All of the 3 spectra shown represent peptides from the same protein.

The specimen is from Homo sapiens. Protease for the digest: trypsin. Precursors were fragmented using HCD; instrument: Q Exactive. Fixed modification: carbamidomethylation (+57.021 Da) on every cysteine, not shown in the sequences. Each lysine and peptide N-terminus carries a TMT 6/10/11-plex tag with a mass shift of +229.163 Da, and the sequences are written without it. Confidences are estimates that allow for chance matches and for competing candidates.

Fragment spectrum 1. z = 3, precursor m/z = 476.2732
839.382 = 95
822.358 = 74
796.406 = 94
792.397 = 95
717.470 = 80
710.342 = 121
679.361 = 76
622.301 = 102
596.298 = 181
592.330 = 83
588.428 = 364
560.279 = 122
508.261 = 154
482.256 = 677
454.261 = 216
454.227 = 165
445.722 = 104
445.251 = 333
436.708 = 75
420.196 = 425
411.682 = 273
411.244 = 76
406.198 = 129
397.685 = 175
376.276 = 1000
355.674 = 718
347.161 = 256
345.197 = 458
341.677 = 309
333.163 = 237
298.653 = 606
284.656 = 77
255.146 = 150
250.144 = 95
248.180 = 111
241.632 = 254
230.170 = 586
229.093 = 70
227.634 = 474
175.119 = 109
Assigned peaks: 376.276: y1 | 588.428: y3 | 717.470: y4 | 345.197: b1 | 482.256: b2 | 241.632: b2++ | 596.298: b3 | 298.653: b3++ | 710.342: b4 | 355.674: b4++ | 839.382: b5 | 420.196: b5++ | 347.161: b4-NH3++ | 822.358: b5-NH3 | 411.682: b5-NH3++ | 454.261: a2 | 229.093: NN internal | 230.170: tag ion
First choice: DHNNEIVK
Confidence in the match: almost certain
Competing matches: -

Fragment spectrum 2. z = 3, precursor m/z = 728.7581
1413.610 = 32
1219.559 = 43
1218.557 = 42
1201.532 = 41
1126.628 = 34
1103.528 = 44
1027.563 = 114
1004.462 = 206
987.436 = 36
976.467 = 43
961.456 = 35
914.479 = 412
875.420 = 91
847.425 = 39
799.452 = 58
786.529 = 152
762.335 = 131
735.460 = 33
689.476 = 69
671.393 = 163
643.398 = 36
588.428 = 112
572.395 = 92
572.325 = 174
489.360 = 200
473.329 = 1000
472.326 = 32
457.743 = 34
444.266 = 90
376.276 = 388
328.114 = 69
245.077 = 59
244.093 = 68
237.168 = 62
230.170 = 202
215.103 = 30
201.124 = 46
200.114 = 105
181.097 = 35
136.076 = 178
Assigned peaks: 376.276: y1 | 489.360: y2 | 588.428: y3 | 689.476: y4 | 786.529: y5 | 444.266: b2 | 572.325: b3 | 671.393: b4 | 799.452: b5 | 914.479: b6 | 1027.563: b7 | 1126.628: b8 | 643.398: a4 | 201.124: VT internal | 244.093: DQ internal | 230.170: tag ion
First choice: VDQVQDIVTGNPTVIK
Confidence in the match: almost certain
Competing matches: -

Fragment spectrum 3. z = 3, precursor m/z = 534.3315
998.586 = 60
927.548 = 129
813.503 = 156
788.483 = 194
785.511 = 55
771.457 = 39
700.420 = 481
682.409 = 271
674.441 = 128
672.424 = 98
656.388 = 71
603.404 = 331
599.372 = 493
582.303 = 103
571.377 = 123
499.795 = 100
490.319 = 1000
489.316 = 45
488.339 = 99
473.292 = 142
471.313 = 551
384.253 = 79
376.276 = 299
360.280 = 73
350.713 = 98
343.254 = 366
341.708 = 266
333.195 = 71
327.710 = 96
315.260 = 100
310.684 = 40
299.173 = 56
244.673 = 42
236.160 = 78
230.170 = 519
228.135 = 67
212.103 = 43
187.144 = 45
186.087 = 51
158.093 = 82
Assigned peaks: 376.276: y1 | 490.319: y2 | 603.404: y3 | 674.441: y4 | 788.483: y5 | 343.254: b1 | 471.313: b2 | 599.372: b3 | 700.420: b4 | 813.503: b5 | 927.548: b6 | 998.586: b7 | 473.292: y2-NH3 | 771.457: y5-NH3 | 682.409: b4-H2O | 315.260: a1 | 571.377: a3 | 672.424: a4 | 785.511: a5 | 158.093: NA-CO internal | 186.087: NA internal | 228.135: LN internal | 299.173: LNA internal | 230.170: tag ion
First choice: LQQTLNALNK
Confidence in the match: almost certain
Competing matches: -

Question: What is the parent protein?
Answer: Ras GTPase-activating-like protein IQGAP2 (IQGAP2, Q13576).